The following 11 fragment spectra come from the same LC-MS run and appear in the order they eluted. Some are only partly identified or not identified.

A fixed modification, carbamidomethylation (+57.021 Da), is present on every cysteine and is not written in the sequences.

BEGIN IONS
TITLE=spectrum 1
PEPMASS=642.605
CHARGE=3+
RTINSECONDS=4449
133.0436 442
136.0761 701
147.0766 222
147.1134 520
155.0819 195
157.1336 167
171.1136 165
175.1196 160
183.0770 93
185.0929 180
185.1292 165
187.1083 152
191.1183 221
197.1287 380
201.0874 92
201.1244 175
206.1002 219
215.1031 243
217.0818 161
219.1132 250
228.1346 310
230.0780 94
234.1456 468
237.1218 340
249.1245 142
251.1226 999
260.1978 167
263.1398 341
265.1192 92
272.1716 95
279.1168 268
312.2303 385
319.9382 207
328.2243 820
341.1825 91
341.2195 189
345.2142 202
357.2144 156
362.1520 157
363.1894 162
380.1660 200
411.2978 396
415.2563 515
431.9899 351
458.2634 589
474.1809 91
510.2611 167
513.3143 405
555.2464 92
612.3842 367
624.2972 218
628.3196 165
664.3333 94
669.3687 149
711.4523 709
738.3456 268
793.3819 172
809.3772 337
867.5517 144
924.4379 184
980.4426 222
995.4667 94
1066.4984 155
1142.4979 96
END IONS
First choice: MFTYGGCQ(deam)GNANNFESK
Chance of being right: 0.45
Other candidates: MFTYGGCQGNANNFESK picked at isotope +1 - 0.40; MFTYGGCQGN(deam)ANNFESK - 0.05
Ions assigned for the leading candidate:
147.1134  y1 +K
234.1456  y2 +S
363.1894  y3 +E
510.2611  y4 +F
624.2972  y5 +N
738.3456  y6 +N
809.3772  y7 +A
980.4426  y9 +GN
555.2464  y10 2+ +Q(deam)
279.1168  b2 +MF
380.1660  b3 +T
362.1520  b3-H2O
251.1226  a2
133.0436  Imm-C(cam)
136.0761  Imm-Y

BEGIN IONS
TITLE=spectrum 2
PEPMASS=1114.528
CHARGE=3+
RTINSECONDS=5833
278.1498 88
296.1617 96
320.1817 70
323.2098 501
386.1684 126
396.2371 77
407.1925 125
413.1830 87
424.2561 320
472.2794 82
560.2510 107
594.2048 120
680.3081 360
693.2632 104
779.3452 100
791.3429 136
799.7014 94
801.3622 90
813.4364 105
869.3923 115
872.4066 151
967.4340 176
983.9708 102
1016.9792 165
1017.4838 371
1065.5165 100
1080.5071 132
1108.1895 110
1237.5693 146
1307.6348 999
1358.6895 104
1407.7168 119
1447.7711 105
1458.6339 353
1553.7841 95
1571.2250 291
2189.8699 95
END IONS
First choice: TPPKPVDEDEEHPEWFVPEMHLSTYTTK picked at isotope +2
Chance of being right: 0.90
Ions assigned:
813.4364  y7
1307.6348  y11
1553.7841  y13 +FV
1458.6339  y24 2+
1571.2250  y26 2+ +PK
296.1617  b3 +TPP
424.2561  b4 +K
1237.5693  b11
967.4340  b16 2+
1016.9792  b17 2+ +V
278.1498  b3-H2O
1108.1895  parent-NH3 3+
323.2098  internal PPK
413.1830  internal PEW
560.2510  internal PEWF
1017.4838  b17 2+ iso1

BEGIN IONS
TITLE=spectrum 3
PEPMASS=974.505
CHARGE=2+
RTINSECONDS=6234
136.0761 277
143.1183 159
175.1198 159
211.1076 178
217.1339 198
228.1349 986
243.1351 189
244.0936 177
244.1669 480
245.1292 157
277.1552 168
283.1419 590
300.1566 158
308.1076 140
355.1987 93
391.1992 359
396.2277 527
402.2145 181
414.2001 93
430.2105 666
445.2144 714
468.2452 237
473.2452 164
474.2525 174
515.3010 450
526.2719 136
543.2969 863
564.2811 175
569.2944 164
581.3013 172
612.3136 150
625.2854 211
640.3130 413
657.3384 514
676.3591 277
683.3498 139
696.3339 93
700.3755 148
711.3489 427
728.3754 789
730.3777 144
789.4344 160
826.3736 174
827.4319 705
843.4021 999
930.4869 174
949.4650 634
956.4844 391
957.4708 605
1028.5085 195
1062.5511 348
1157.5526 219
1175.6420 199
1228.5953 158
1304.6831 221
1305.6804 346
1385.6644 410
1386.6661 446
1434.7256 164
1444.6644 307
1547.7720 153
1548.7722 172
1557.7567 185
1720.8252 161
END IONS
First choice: VGIENEELICITTTEPK picked at isotope +2
Chance of being right: 0.99
Ions assigned:
244.1669  y2 +PK
474.2525  y4 +TE
676.3591  y6 +TT
789.4344  y7 +I
949.4650  y8 +C
1062.5511  y9 +I
1175.6420  y10 +L
1304.6831  y11 +E
1547.7720  y13 +NE
1157.5526  b10
355.1987  y3-H2O
625.2854  b6-NH3
1305.6804  y11 iso1
1548.7722  y13 iso1

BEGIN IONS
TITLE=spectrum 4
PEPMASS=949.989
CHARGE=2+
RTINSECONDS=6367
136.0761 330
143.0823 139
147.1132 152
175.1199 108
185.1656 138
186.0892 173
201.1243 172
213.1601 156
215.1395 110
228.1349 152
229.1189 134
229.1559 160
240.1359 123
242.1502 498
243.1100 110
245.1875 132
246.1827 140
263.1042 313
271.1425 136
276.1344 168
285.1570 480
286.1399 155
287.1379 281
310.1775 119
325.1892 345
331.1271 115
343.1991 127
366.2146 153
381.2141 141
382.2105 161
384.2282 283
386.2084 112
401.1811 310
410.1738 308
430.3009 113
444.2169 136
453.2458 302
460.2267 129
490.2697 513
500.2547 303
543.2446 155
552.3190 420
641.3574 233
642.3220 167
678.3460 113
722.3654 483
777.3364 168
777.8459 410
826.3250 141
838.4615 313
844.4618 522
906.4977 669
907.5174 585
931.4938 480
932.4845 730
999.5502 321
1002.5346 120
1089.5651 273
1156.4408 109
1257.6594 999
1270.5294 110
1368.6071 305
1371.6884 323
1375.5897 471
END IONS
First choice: (carb)-VVTGQNPASASPMGEAIVK
Chance of being right: 0.85
Ions assigned:
147.1132  y1 +K
246.1827  y2 +V
430.3009  y4 +AI
844.4618  y8
931.4938  y9 +S
1002.5346  y10 +A
1089.5651  y11 +S
1257.6594  y13 +PA
1371.6884  y14 +N
143.0823  b1 +(carb)-V
242.1502  b2 +V
343.1991  b3 +T
642.3220  b6 +GQN
229.1559  y2-NH3
325.1892  b3-H2O
382.2105  b4-H2O
287.1379  internal TGQ
401.1811  internal TGQN

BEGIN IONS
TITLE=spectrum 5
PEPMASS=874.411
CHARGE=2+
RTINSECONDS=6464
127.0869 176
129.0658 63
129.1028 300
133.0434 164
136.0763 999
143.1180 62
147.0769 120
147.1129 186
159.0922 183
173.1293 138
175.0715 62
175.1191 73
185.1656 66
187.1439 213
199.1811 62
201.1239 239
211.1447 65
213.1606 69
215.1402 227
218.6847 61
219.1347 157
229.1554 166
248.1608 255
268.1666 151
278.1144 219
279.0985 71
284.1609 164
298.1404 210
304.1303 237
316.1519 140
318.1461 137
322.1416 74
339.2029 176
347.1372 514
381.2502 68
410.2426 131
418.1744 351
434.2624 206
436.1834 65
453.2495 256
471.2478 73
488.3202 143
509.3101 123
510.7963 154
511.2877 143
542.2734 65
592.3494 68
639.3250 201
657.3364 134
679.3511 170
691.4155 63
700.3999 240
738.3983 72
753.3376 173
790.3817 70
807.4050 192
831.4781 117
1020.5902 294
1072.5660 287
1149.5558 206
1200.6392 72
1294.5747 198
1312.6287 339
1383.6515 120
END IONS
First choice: (carb)-AYSAYDNIQNMSVTK
Chance of being right: 0.85
Ions assigned:
147.1129  y1 +K
248.1608  y2 +T
434.2624  y4 +SV
679.3511  y6 +NM
807.4050  y7 +Q
1149.5558  y10 +DNI
1312.6287  y11 +Y
1383.6515  y12 +A
278.1144  b2 +(carb)-AY
436.1834  b4 +SA
129.1028  y1-H2O
790.3817  y7-NH3
347.1372  b3-H2O
418.1744  b4-H2O
304.1303  internal YSA-H2O
318.1461  internal MSV
322.1416  internal YSA
136.0763  Imm-Y

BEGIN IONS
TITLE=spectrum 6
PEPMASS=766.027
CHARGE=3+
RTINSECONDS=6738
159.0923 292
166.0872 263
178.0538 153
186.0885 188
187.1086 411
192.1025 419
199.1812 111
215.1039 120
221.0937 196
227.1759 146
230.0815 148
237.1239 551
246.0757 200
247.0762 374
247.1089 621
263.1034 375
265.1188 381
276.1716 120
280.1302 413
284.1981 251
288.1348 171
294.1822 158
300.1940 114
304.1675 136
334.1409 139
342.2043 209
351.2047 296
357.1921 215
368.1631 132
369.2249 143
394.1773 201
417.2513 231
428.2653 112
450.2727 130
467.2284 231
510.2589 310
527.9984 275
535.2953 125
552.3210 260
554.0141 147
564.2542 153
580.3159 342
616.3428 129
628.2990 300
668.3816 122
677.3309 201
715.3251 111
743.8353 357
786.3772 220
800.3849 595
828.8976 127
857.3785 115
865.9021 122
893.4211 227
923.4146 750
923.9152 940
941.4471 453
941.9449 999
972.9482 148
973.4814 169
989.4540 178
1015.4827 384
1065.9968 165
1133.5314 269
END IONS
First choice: YTFPEGERDAWGTDFAVGFK picked at isotope +3
Chance of being right: 0.90
Ions assigned:
294.1822  y2 +FK
351.2047  y3 +G
450.2727  y4 +V
668.3816  y6 +FA
941.4471  y17 2+
265.1188  b2 +YT
276.1716  y2-H2O
247.1089  b2-H2O
394.1773  b3-H2O
237.1239  a2
159.0923  Imm-W
941.9449  y17 2+ iso1

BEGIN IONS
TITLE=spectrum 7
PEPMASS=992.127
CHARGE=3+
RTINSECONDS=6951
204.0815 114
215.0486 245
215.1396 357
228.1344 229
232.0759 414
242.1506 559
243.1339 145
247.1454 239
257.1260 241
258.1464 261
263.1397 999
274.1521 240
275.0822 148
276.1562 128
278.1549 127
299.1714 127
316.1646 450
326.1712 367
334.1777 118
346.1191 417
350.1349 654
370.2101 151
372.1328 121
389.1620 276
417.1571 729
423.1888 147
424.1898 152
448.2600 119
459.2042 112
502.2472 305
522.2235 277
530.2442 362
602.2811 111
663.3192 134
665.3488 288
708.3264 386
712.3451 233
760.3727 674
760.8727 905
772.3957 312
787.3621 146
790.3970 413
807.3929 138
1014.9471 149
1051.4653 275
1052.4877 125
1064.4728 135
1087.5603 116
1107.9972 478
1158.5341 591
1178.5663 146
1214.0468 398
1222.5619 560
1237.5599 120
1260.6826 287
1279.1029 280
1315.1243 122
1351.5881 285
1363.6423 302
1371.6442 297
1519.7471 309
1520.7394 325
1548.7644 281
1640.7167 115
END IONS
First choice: ACGGAIQTSVNSMTDDVLGRCDLFEEK picked at isotope +1
Chance of being right: 0.90
Ions assigned:
276.1562  y2 +EK
665.3488  y5 +LFE
1014.9471  y17 2+
1107.9972  y19 2+ +SV
1158.5341  y20 2+ +T
1222.5619  y21 2+ +Q
1279.1029  y22 2+ +I
1371.6442  y25 2+ +GGA
232.0759  b2 +AC
346.1191  b4 +GG
417.1571  b5 +A
530.2442  b6 +I
258.1464  y2-H2O
1214.0468  y21-NH3 2+
204.0815  a2
389.1620  a5
502.2472  a6
242.1506  internal GAI
275.0822  internal CGG
299.1714  internal GGAI
370.2101  internal GAIQ

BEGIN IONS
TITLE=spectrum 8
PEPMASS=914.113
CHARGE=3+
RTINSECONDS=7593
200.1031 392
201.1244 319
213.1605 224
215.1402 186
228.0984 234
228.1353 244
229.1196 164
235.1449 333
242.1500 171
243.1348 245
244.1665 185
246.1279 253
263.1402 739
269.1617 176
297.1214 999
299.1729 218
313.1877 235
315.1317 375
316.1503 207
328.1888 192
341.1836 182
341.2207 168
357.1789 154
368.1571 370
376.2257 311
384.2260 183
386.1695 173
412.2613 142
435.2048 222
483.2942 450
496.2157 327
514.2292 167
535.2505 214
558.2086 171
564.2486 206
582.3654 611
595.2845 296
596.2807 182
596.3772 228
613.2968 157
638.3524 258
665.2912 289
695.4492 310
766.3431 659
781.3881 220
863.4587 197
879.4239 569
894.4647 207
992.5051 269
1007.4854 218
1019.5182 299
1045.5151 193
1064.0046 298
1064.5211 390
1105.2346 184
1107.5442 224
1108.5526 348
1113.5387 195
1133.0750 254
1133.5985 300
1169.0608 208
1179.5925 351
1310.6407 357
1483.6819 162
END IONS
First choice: EGQAQVLECLKDNFDILTTECQK picked at isotope +1
Chance of being right: 0.99
Ions assigned:
435.2048  y3 +CQK
564.2486  y4 +E
665.2912  y5 +T
766.3431  y6 +T
879.4239  y7 +L
992.5051  y8 +I
1107.5442  y9 +D
1483.6819  y12 +DNF
1064.0046  y17 2+
1113.5387  y18 2+ +V
315.1317  b3 +EGQ
386.1695  b4 +A
514.2292  b5 +Q
613.2968  b6 +V
1169.0608  y19-NH3 2+
297.1214  b3-H2O
368.1571  b4-H2O
496.2157  b5-H2O
595.2845  b6-H2O
299.1729  internal AQV
341.2207  internal QVL
1108.5526  y9 iso1

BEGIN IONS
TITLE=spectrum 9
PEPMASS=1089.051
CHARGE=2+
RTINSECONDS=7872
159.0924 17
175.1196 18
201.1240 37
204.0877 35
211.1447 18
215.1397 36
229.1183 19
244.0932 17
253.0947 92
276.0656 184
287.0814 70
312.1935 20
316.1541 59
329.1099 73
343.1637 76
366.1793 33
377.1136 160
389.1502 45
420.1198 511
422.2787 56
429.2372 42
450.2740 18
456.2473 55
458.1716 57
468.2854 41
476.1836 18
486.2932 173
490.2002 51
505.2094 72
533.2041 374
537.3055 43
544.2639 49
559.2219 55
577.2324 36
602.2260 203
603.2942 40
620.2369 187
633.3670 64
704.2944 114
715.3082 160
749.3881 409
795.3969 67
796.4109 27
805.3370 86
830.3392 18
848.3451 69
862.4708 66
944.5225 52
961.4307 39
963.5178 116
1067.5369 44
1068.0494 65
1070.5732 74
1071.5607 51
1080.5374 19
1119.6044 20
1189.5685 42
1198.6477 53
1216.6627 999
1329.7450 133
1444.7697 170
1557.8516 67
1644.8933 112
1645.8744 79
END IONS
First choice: (carb)-TCDLSLDIPGVTLPDDFKK
Chance of being right: 0.90
Ions assigned:
422.2787  y3 +FKK
537.3055  y4 +D
749.3881  y6 +PD
862.4708  y7 +L
963.5178  y8 +T
1119.6044  y10 +GV
1216.6627  y11 +P
1329.7450  y12 +I
1444.7697  y13 +D
1557.8516  y14 +L
1644.8933  y15 +S
420.1198  b3 +(carb)-TCD
533.2041  b4 +L
620.2369  b5 +S
848.3451  b7 +LD
961.4307  b8 +I
1198.6477  y11-H2O
287.0814  b2-H2O
602.2260  b5-H2O
715.3082  b6-H2O
830.3392  b7-H2O
505.2094  a4
1080.5374  parent-NH3 2+
201.1240  internal LS
211.1447  internal IP
215.1397  internal TL
229.1183  internal DL
276.0656  internal CD
312.1935  internal TLP
316.1541  internal DLS
389.1502  internal CDL
429.2372  internal DLSL
468.2854  internal PGVTL
476.1836  internal CDLS

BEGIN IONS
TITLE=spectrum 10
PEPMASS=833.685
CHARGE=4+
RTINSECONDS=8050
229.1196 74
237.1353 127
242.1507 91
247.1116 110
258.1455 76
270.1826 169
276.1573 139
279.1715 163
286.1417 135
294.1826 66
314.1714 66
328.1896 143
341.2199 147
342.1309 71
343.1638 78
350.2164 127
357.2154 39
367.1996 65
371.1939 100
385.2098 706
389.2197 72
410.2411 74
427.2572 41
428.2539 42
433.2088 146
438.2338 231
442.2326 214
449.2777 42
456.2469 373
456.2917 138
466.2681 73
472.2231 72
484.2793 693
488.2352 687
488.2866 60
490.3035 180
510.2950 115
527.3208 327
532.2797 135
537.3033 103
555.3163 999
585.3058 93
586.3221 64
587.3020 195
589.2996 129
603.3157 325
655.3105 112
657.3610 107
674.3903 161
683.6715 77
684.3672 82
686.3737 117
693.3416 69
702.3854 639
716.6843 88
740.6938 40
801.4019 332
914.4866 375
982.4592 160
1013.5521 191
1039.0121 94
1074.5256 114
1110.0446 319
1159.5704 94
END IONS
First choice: VHLQFDDKDTIAHDVNDIAAVVIDVVPDEK picked at isotope +1
Chance of being right: 0.90
Ions assigned:
276.1573  y2 +EK
488.2352  y4 +PD
587.3020  y5 +V
686.3737  y6 +V
801.4019  y7 +D
914.4866  y8 +I
1013.5521  y9 +V
237.1353  b2 +VH
350.2164  b3 +L
982.4592  b17 2+
655.3105  b17 3+
1039.0121  b18 2+ +I
1074.5256  b19 2+ +A
716.6843  b19 3+
1110.0446  b20 2+ +A
1159.5704  b21 2+ +V
258.1455  y2-H2O
242.1507  internal AAV
270.1826  internal AVV
314.1714  internal DVV
328.1896  internal VID
341.2199  internal AAVV
342.1309  internal PDE
343.1638  internal NDI
371.1939  internal DIAA
389.2197  internal LQF
427.2572  internal VVID
442.2326  internal VNDI

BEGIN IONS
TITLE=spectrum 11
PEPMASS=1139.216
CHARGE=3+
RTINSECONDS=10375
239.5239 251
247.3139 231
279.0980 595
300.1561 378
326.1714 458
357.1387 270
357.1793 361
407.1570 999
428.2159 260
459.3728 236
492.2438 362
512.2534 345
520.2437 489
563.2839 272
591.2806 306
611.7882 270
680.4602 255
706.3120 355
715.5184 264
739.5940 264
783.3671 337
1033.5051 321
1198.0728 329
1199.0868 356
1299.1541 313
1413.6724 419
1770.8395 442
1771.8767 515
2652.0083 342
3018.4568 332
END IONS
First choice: GAYDIADIAEPLDWINLMTYDLHGTWEYK picked at isotope +2
Chance of being right: 0.90
Ions assigned:
783.3671  y6
1033.5051  y8 +LH
1770.8395  y14
1198.0728  y19 2+
407.1570  b4
520.2437  b5 +I
591.2806  b6 +A
706.3120  b7 +D
492.2438  a5
563.2839  a6
300.1561  internal DIA
326.1714  internal PLD
512.2534  internal PLDW

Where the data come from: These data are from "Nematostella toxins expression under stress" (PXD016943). Sampled organism(s): Nematostella vectensis. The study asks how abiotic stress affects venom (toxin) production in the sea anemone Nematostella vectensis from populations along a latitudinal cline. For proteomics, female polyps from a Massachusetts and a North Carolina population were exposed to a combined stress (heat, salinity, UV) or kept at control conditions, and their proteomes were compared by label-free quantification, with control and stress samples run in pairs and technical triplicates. Sample conditions: material: whole polyps (3 females pooled); strain: North Carolina population; treatment: control (20 °C, normal conditions). Peptides were produced with trypsin as the protease. Mass spectrometer Q Exactive, fragmentation HCD.